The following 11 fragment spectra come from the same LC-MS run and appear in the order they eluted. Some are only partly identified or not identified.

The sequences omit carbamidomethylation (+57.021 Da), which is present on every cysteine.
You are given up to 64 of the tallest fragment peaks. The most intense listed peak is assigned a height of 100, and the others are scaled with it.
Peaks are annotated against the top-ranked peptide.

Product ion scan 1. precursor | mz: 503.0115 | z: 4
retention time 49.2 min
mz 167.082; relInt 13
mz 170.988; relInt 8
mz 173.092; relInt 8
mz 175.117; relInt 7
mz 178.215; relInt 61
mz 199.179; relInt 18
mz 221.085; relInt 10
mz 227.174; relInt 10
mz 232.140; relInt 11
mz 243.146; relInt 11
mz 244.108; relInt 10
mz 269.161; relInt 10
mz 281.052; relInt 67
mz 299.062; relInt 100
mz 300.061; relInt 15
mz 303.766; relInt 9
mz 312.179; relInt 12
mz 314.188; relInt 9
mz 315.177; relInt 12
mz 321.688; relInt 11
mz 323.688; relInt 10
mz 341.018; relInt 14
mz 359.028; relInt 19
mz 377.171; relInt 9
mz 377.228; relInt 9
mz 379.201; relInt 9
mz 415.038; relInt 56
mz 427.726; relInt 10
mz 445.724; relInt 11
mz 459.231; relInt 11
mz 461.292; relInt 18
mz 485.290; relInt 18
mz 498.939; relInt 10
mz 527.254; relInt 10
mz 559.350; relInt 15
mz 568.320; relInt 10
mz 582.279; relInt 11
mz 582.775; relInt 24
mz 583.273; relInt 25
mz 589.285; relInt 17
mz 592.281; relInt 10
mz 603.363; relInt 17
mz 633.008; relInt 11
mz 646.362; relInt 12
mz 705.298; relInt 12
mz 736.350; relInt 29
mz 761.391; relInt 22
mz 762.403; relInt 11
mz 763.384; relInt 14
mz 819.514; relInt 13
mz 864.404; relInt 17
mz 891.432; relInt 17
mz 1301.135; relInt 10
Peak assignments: 461.292: y3 +WKK; 646.362: y5 +GQ; 323.688: y5++; 761.391: y6 +D; 445.724: y7++ +E; 527.254: y8++ +Y; 485.290: b4; 243.146: b4++; 315.177: y5-NH3++; 582.279: y9-H2O++; 582.775: y9-NH3++; 568.320: b5-H2O; 583.273: y9-NH3++ iso1
Best candidate: KGWLTK[GG]QYEDGQWKK 70%; alternatively K[GG]GWLTKQYEDGQWKK 20%

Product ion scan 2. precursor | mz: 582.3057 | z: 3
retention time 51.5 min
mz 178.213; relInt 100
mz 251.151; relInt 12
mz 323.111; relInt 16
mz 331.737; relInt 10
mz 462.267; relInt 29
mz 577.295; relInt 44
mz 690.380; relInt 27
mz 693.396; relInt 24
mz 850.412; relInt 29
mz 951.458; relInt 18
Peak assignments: 462.267: y4; 577.295: y5 +D; 690.380: y6 +L; 850.412: y7 +C; 951.458: y8 +T; 251.151: b2 +IH
Best candidate: IHTK[GG]SITCLDISSR 90%
Monoisotopic mass: 1743.8938 Da; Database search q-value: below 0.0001

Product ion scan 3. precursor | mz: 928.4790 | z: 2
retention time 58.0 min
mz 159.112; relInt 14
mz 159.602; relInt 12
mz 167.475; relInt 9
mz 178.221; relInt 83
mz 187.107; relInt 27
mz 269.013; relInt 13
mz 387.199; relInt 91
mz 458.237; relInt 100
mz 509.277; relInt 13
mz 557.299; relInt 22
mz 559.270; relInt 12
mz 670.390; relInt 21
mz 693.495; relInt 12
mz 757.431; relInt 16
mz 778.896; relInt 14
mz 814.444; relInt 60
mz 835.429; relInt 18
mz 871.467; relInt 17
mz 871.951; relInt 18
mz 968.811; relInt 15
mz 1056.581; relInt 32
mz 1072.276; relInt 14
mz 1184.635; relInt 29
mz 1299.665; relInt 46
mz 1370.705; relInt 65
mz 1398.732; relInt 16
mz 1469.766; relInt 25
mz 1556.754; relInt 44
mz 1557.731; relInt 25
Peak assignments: 387.199: y3 +PDR; 458.237: y4 +A; 670.390: y6 +LV; 757.431: y7 +S; 814.444: y8 +G; 1056.581: y9 +K[GG]; 1184.635: y10 +Q; 1370.705: y12 +AD; 1556.754: y14 +GE; 778.896: y14++; 835.429: y15++ +L; 187.107: b2 +SV; 557.299: b6; 1299.665: b12; 1398.732: b13 +V; 1469.766: b14 +A; 159.112: a2
Best candidate: SVLGEADQK[GG]GSLVAPDR 99%
Monoisotopic mass: 1854.9436 Da; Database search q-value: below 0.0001

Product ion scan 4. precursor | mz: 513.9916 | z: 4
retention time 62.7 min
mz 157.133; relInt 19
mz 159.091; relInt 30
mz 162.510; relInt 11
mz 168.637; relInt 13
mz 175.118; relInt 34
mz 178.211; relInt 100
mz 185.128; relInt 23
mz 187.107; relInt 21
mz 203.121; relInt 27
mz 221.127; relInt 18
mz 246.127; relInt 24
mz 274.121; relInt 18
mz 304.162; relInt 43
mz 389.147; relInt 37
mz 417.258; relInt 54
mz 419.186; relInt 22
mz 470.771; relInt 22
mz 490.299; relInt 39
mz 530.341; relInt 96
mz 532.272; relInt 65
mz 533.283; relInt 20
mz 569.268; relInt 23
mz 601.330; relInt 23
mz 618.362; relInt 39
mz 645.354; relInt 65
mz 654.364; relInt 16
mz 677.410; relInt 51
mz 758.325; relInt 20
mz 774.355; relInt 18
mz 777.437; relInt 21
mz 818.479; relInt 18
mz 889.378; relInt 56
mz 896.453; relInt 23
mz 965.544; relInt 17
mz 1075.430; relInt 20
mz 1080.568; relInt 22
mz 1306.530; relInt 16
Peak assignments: 175.118: y1 +R; 417.258: y2 +K[GG]; 530.341: y3 +I; 677.410: y4 +F; 774.355: b6; 889.378: b7 +D; 203.121: a2; 159.091: imm. W
Best candidate: MVREEEDWDDAFIK[GG]R 90%
Monoisotopic mass: 2051.9371 Da; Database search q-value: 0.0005

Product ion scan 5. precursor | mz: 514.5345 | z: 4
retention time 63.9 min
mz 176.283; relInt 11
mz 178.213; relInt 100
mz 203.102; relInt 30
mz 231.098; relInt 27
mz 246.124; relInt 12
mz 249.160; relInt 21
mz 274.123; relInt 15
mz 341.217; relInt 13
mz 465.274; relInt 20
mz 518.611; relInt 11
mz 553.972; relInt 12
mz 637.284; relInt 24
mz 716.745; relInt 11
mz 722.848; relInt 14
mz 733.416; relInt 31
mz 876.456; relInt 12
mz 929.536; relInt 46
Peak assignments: 733.416: y5; 929.536: y7 +PV; 465.274: y7++; 231.098: b2 +TE; 203.102: a2
Best candidate: TEVVK[GG]NNLNPVWRPFK 60%

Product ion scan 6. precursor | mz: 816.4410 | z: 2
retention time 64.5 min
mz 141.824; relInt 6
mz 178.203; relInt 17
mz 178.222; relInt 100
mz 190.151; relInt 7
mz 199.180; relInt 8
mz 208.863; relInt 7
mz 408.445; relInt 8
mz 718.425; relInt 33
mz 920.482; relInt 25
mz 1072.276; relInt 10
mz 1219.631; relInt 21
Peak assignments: 718.425: y6; 920.482: y8 +SD; 1219.631: y10 +GK[GG]
Best candidate: GLIEGK[GG]SDPYALVR 60%

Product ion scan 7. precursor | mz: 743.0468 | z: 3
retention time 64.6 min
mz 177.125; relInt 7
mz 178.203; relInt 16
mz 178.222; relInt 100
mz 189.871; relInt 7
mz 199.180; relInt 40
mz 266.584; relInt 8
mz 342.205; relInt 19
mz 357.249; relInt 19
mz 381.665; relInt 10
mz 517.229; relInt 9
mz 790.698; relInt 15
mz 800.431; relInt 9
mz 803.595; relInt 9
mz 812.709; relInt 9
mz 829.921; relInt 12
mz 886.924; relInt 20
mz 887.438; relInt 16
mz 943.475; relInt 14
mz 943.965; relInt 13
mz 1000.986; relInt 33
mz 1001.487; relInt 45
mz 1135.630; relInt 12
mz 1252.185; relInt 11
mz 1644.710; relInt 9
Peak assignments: 357.249: y3 +PIK; 1135.630: y10; 886.924: y15++; 943.475: y16++ +I; 1000.986: y17++ +D; 342.205: b3 +LLD; 199.180: a2; 1001.487: y17++ iso1
Best candidate: LLDIDETEYHADGGK[GG]VPIK 85%
Monoisotopic mass: 2226.1168 Da; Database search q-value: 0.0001

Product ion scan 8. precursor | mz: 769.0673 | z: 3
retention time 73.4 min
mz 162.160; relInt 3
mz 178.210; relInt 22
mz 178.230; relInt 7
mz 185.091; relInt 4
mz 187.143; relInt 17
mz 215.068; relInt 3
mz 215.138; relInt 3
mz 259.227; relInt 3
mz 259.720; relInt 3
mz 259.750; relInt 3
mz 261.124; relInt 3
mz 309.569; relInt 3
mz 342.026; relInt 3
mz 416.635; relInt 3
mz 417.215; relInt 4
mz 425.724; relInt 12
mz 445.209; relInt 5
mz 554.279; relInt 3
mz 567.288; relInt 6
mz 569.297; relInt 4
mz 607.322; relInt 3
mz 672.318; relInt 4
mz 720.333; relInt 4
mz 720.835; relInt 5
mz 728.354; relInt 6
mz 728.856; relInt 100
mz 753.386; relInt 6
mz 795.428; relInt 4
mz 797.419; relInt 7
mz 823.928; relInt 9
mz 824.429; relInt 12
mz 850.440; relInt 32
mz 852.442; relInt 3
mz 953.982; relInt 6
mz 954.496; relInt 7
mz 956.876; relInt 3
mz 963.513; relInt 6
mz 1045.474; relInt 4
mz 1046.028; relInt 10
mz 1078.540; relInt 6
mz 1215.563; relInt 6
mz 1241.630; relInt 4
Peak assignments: 567.288: y5; 753.386: y7 +SV; 850.440: y8 +P; 425.724: y8++; 963.513: y9 +I; 1078.540: y10 +D; 823.928: y15++; 953.982: y17++ +PY; 1046.028: y19++ +PS; 215.138: b2 +TI; 417.215: y8-NH3++; 187.143: a2; 445.209: internal PSPY; 824.429: y15++ iso1
Best candidate: TIPSPYPASK[GG]ADIPSVAFSSR 90%
Monoisotopic mass: 2304.1750 Da; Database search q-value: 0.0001

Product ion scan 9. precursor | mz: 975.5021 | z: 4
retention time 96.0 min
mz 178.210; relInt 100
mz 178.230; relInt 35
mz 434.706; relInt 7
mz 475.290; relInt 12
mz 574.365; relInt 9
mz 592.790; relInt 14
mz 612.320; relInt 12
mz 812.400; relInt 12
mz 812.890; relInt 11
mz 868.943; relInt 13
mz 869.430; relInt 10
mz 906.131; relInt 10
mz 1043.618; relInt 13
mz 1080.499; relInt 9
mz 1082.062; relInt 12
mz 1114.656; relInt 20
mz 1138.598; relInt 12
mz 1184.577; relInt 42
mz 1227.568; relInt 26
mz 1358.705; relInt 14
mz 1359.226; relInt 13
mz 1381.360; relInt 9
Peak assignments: 475.290: y4; 574.365: y5 +V; 1043.618: y8 +NLK[GG]; 1114.656: y9 +A; 1082.062: y19++; 1138.598: y20++ +L; 869.430: b8; 1184.577: b11 +ESV; 592.790: b11++; 812.400: b15++; 868.943: b16++ +L
Best candidate: KKEPVGDDESVPENVLSFDDLTADALANLK[GG]VSQIK 60%

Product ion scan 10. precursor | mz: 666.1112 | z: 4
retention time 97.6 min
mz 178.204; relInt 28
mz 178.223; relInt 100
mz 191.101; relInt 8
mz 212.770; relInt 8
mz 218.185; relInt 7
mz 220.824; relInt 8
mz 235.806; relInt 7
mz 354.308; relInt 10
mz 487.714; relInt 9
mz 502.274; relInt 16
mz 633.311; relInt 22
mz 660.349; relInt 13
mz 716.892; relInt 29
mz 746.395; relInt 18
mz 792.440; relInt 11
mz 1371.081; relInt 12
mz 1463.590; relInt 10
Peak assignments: 502.274: y4; 633.311: y5 +M; 746.395: y6 +L; 660.349: b11++; 716.892: b12++ +L
Best candidate: LK[GG]DALLDHDLALPLCLLMAQQR 60%

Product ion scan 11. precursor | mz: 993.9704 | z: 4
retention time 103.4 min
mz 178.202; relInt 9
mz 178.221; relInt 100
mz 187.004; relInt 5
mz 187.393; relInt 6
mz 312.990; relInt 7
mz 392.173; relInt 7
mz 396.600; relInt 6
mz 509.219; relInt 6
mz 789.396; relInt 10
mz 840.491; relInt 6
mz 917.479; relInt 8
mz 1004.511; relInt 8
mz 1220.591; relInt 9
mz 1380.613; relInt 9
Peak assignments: 392.173: y3 +GCR; 789.396: y7; 917.479: y8 +Q; 1004.511: y9 +S; 1220.591: y11 +TD; 1380.613: y12 +C
Best candidate: [Acetyl]-MEATLEQHLEDTMK[GG]NPSIVGVLCTDSQGLNLGCR 60%

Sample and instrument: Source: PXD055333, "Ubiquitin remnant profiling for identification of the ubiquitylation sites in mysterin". Taxonomy: Homo sapiens. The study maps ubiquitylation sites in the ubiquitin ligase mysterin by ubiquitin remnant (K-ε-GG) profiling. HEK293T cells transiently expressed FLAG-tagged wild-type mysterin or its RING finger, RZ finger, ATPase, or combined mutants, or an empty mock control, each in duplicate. Conditions of this sample: strain: HEK293T; material: cells; genotype: mysterin RING finger and ATPase mutant (H4014N/K2426A/K2775A) overexpression; extract: K-ε-GG ubiquitin remnant peptide enrichment. The digest was prepared with trypsin. Instrument and fragmentation method: Orbitrap Fusion Lumos, HCD.